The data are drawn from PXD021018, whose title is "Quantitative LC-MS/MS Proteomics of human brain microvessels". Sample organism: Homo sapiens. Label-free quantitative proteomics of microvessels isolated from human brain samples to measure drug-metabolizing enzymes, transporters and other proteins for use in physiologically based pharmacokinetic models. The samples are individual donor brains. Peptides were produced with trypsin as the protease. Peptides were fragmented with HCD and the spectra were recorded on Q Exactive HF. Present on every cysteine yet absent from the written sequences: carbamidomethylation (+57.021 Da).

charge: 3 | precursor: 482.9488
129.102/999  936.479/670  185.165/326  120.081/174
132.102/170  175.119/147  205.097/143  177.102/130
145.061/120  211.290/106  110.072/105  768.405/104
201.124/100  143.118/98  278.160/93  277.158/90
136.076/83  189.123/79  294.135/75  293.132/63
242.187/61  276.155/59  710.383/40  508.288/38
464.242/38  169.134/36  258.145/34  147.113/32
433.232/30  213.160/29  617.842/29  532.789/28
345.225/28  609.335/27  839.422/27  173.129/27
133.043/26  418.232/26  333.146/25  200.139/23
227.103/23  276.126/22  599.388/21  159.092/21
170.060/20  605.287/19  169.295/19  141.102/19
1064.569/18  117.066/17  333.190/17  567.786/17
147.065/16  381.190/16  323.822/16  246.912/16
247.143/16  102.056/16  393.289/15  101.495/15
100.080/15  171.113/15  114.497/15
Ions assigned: 175.119 [y(1)], 345.225 [y(3)], 508.288 [y(4)], 609.335 [y(5)], 710.383 [y(6)], 839.422 [y(7)], 936.479 [y(8)], 1064.569 [y(9)], 532.789 [y(9)²⁺], 617.842 [y(11)²⁺], 213.160 [b(2)], 185.165 [a(2)], 242.187 [a(3)], 102.056 [immonium E], 136.076 [immonium Y]
Likeliest peptide: IVGLKPETTYAVR
How sure: very high
Alternative assignments: nothing close
Modified residues: none; Calculated mass: 1445.8242 Da; Error: +0.2 ppm; Precursor neutral mass: 1445.825 Da